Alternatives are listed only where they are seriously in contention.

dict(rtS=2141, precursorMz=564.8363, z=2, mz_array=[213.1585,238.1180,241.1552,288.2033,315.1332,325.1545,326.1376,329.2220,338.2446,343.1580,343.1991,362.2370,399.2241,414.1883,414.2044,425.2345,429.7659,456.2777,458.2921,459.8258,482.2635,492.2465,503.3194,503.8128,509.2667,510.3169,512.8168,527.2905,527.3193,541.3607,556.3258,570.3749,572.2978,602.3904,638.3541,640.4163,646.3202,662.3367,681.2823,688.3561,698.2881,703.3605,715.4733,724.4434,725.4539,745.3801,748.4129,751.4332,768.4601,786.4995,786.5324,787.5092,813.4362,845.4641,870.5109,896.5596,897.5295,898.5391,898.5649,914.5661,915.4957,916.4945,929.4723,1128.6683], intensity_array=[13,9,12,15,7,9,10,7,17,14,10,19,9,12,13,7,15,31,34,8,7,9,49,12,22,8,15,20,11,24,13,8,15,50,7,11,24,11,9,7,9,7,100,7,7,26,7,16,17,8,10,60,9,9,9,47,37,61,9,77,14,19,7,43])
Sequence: DVQALVDKLK, confident
Molecular formula: C50H89N13O16 | Precursor error: +2.7 ppm | Share of listed intensity explained: 44% | Bonds covered: 5 of 9 | Precursor neutral mass: 1127.658 Da
Marked peaks: 325.15 b3-H2O+, 326.14 b3-NH3+, 343.16 b3+, 343.20 int. VDK, 399.22 int. ALVD, 414.20 b4+, 503.32 y4+, 509.27 b5-H2O+, 527.29 b5+, 556.33 precursor-NH3++, 602.39 y5+, 715.47 y6+, 786.50 y7+, 896.56 y8-H2O+, 897.53 y8-NH3+, 914.57 y8+, 1128.67 precursor+

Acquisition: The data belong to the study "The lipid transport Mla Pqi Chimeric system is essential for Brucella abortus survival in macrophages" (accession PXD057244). Species of origin: Brucella abortus. Sample details: material: cell lysate; extract: Strep-tag affinity pull-down of MpcA (MagStrep XT beads). Enzyme: trypsin. Spectra from timsTOF Pro.